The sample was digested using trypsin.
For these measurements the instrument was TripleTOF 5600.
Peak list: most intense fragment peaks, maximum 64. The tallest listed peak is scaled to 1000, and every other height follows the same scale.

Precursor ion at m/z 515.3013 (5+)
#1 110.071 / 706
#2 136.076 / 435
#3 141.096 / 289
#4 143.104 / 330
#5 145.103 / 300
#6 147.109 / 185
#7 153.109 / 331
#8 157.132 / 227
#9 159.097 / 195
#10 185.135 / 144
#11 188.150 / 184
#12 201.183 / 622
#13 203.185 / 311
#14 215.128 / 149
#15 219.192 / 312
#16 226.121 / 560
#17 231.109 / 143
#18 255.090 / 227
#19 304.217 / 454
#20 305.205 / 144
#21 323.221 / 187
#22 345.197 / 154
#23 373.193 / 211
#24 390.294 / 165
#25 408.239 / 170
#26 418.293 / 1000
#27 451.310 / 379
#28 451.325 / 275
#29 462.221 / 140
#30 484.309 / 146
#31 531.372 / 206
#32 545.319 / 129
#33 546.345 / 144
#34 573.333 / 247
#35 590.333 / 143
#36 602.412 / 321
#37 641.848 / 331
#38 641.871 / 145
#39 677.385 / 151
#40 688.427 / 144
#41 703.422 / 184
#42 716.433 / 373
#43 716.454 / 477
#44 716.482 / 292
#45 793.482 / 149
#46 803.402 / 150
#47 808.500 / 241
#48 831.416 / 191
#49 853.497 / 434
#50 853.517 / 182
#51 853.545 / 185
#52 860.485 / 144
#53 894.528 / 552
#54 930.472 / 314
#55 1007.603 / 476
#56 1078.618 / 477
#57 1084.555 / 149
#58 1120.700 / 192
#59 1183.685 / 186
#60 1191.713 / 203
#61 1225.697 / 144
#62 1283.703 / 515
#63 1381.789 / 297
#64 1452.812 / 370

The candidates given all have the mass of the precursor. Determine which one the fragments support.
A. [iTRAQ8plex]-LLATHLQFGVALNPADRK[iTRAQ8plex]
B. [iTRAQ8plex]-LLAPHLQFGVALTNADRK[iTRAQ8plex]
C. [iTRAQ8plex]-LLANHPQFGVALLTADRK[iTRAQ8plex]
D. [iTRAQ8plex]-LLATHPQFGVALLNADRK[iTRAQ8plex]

C, that is, [iTRAQ8plex]-LLANHPQFGVALLTADRK[iTRAQ8plex].

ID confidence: 99%
Peak labels: 451.325 (y1), 304.217 (y2++), 793.482 (y4), 894.528 (y5), 1007.603 (y6), 1120.700 (y7), 1191.713 (y8), 418.293 (b1), 531.372 (b2), 602.412 (b3), 716.454 (b4), 853.517 (b5), 1078.618 (b7), 1225.697 (b8), 641.871 (b9++), 1381.789 (b10), 1452.812 (b11), 110.071 (immonium H)